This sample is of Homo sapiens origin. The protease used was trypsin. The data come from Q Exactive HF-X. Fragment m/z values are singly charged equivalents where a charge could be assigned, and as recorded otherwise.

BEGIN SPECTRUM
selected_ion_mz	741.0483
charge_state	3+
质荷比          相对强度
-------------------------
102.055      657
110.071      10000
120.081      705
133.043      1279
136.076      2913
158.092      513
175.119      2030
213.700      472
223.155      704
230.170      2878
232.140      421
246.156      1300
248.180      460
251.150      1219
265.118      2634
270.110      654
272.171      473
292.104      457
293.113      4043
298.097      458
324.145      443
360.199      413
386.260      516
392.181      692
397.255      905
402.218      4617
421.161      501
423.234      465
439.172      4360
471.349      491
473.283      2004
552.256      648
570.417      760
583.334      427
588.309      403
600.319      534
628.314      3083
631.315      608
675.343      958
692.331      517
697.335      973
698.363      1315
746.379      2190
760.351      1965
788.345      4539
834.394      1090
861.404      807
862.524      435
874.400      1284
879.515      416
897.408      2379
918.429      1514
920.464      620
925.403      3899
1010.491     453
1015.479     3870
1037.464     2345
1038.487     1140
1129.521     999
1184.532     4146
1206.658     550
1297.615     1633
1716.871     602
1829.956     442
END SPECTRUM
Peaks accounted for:
ion	m/z
b2	293.113
y10	1015.479
imm. Y	136.076
intact tag	230.170
a2	265.118
y7	746.379
y1	175.119
y4	473.283
y9	918.429
y11	1129.521
y6	675.343
y8	861.404
internal-VLK[+229.1629]	570.417
b3	392.181
imm. E	102.055
internal-PGD	270.110
y14	1716.871
b8	1206.658
y1-17	158.092
y15	1829.956
b5	862.524
y2	232.140
y3	360.199
y5	588.309
Candidate: YEVLK[+229.1629]TENPGDASDLQGR, 0.99
Modified residues: a TMT 6/10/11-plex tag on K5 | Molecular formula: C92[13C]4H154N25[15N]O34 | Calculated monoisotopic mass: 2220.1225 Da | Mass error: +0.2 ppm | Matched intensity: 34% | Source protein: Periplakin (PPL, O60437) | Taxon: Homo sapiens | Neutral mass: 2220.123 Da | Stretches of unproven order: Y1-E2, T6-E7